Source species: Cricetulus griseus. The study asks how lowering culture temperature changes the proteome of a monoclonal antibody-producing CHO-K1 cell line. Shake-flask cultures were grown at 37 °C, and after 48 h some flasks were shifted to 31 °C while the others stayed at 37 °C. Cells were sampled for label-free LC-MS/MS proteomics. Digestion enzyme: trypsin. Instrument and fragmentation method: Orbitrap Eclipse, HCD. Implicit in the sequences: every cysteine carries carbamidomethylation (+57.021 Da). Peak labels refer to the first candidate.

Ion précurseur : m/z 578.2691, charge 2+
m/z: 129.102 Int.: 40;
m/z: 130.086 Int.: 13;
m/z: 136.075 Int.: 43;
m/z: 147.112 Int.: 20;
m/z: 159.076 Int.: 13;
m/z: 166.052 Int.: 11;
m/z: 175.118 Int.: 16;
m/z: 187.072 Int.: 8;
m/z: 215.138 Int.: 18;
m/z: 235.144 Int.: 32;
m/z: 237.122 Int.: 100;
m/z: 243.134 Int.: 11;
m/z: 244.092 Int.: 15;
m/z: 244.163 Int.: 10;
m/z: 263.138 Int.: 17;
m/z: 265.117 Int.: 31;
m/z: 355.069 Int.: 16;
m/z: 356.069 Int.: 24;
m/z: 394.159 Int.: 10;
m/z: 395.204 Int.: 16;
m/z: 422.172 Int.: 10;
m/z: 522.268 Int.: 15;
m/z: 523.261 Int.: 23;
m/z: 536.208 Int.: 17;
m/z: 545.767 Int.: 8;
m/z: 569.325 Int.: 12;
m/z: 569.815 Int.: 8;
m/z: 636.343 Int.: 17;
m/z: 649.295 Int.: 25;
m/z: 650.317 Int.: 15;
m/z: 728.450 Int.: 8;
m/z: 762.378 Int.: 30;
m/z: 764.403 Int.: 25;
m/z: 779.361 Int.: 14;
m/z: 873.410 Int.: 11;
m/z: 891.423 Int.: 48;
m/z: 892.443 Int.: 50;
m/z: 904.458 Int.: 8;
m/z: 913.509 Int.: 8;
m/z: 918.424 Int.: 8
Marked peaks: 147.11 is y1 +K | 422.17 is y3 +CD | 536.21 is y4 +N | 649.30 is y5 +L | 762.38 is y6 +L | 891.42 is y7 +E | 265.12 is b2 +TY | 394.16 is b3 +E | 129.10 is y1-H2O | 130.09 is y1-NH3 | 873.41 is y7-H2O | 237.12 is a2 | 215.14 is int EL-CO | 243.13 is int EL | 136.08 is imm. Y
Potential peptides:
- TYELLNCDK: near certain
Modifications: only the fixed ones
Calculated monoisotopic mass: 1154.5278 Da
Error: -3.6 ppm
Protein match: 18S rRNA (pseudouridine(1248)-N1)-methyltransferase (Emg1, G3GUQ7)
Residues: 60-68
Species: Cricetulus griseus
Order not fixed by the main ion series: T1-Y2, C7-D8
Likely interfering peptide: DAGM[Oxidation]QLQGYR/2 at m/z 577.76, with 175.12 is y1 | 187.07 is b2 | 244.09 is b3 | 395.20 is y3 | 523.26 is y4 | 636.34 is y5 | 764.40 is y6